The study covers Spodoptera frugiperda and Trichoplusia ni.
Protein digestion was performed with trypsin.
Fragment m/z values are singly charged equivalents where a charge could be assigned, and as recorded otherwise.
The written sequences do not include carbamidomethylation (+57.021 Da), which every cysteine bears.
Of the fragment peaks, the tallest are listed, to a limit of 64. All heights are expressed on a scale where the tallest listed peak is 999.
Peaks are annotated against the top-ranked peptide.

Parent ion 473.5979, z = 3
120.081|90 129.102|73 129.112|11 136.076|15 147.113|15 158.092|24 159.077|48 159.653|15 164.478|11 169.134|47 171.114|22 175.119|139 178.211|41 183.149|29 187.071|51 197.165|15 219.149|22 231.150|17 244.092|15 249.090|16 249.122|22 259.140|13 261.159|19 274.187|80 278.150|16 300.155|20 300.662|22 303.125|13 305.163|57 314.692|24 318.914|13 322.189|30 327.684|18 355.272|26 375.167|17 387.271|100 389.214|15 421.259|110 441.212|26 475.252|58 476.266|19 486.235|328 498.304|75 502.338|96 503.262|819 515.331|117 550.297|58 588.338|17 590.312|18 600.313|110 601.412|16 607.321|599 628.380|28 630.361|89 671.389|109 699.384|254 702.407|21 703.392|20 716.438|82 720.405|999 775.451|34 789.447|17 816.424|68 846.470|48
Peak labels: 175.119 [y1], 322.189 [y2], 421.259 [y3], 550.297 [y4], 607.321 [y5], 720.405 [y6], 389.214 [b3], 503.262 [b4], 600.313 [b5], 300.662 [b5^2], 699.384 [b6], 158.092 [y1-NH3], 305.163 [y2-NH3], 486.235 [b4-NH3], 671.389 [a6], 159.077 [internal-GE-CO], 171.114 [internal-LG], 187.071 [internal-GE], 300.155 [internal-LGE], 375.167 [internal-PYN], 120.081 [F immonium], 129.112 [R immonium], 136.076 [Y immonium]
Rank 1: KPYNPVLGEVFR - near certain, 99%
Modified residues: none; Elemental formula: C67H103N17O17; Mass error: +0.1 ppm; Matched intensity: 72%; Bond coverage: 9 of 11; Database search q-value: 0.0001; Species: Trichoplusia ni